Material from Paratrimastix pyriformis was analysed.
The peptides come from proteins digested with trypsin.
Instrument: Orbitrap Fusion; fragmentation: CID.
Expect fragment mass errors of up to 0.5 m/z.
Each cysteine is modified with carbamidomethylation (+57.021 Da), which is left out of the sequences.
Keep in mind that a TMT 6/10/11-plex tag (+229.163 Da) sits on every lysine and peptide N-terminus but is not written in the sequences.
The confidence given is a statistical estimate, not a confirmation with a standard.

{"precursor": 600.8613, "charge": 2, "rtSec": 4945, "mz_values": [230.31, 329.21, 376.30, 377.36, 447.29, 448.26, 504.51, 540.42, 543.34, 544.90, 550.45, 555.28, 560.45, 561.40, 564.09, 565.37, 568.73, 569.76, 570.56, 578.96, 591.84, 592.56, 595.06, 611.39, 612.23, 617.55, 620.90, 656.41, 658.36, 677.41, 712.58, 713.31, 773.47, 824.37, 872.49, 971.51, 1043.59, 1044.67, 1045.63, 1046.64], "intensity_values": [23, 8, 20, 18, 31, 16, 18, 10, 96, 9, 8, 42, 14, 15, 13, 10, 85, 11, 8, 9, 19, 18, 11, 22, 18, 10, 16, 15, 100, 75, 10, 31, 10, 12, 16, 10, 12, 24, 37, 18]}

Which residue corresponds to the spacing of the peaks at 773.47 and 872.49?
The residue matching the gap of 99.02 is valine (V), residue mass 99.07.

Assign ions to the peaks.
329.21	b1
448.26	y4
543.34	b3
591.84	prec-H2O 2+
656.41	b4
658.36	y6
773.47	y7
872.49	y8

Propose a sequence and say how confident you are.
VVDIPTATR (99%)

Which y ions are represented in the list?
y4, y6, y7 and y8.

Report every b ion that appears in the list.
b1, b3 and b4.

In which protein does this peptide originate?
CCT-theta (PAPYR_2880, A0ABQ8UNA1), residues 142 to 150.